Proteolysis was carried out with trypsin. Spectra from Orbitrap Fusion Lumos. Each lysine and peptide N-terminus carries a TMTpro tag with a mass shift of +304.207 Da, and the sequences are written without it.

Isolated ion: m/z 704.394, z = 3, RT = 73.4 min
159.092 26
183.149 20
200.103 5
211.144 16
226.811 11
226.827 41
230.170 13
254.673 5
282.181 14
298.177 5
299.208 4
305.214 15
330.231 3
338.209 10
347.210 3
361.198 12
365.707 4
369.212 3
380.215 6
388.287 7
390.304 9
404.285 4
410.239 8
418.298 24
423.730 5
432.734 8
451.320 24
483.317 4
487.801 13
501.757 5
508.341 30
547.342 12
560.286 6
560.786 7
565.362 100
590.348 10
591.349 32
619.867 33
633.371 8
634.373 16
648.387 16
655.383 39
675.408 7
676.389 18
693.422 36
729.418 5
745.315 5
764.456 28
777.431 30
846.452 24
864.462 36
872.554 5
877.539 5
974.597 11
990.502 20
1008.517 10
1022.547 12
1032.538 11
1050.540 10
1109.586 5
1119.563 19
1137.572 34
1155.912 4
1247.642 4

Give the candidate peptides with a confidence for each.
* IQ[Deamidated]TESWSPLAQGGK - almost certain, 99%

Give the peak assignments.
  159.092 immonium W
  183.149 internal PL-CO
  200.103 internal AQ
  211.144 internal PL
  254.673 y2^2
  282.181 internal PLA
  298.177 internal SPL
  305.214 whole tag
  347.210 y4^2
  369.212 internal SPLA
  390.304 a1
  410.239 internal PLAQ
  418.298 b1
  451.320 y1
  487.801 y7^2
  508.341 y2
  547.342 b2
  565.362 y3
  648.387 b3
  675.408 y4-H2O
  676.389 y4-NH3
  693.422 y4
  764.456 y5
  777.431 b4
  846.452 b5-H2O
  864.462 b5
  877.539 y6
  974.597 y7
  1022.547 a6
  1032.538 b6-H2O
  1050.540 b6
  1119.563 b7-H2O
  1137.572 b7

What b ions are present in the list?
b1, b2, b3, b4, b5, b6 and b7.

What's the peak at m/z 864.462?
m/z 864.462 is b5: the first 5 residues (IQTES), charge 1+.